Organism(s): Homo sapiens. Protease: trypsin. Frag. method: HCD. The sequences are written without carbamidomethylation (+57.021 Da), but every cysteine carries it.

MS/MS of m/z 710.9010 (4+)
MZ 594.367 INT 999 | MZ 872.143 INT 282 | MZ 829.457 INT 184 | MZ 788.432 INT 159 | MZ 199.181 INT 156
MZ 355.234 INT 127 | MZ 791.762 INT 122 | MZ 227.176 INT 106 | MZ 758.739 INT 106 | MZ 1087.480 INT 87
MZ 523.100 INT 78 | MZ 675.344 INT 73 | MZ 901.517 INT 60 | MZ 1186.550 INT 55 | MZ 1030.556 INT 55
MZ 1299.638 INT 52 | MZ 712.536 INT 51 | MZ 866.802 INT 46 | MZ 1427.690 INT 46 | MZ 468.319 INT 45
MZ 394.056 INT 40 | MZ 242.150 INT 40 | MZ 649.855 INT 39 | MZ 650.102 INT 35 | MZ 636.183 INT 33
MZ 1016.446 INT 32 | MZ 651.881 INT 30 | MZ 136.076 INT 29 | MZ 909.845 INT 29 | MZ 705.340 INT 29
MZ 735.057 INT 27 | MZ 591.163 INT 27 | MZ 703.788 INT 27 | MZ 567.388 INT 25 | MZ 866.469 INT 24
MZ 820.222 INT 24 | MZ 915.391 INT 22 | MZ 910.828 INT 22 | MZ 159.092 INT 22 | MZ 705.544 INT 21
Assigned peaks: {"594.367": "y10++", "651.881": "y11++", "735.057": "y19+++", "758.739": "y20+++", "791.762": "y21+++", "829.457": "y22+++", "872.143": "y23+++", "909.845": "y24+++", "227.176": "b2", "355.234": "b3", "468.319": "b4", "567.388": "b5", "199.181": "a2", "242.150": "internal LQ", "159.092": "Imm-W"}
Best hit: ILQLVATGAVRDWDDPRLFTLTALR
Chance of being right: 90%
PTMs: none | Molecular formula: C129H210N36O36 | Calculated monoisotopic mass: 2839.5708 Da | Precursor mass error: +1.4 ppm | Explained intensity: 66% | Precursor neutral mass: 2839.575 Da | Order not fixed by the main ion series: T7-D14, P16-R25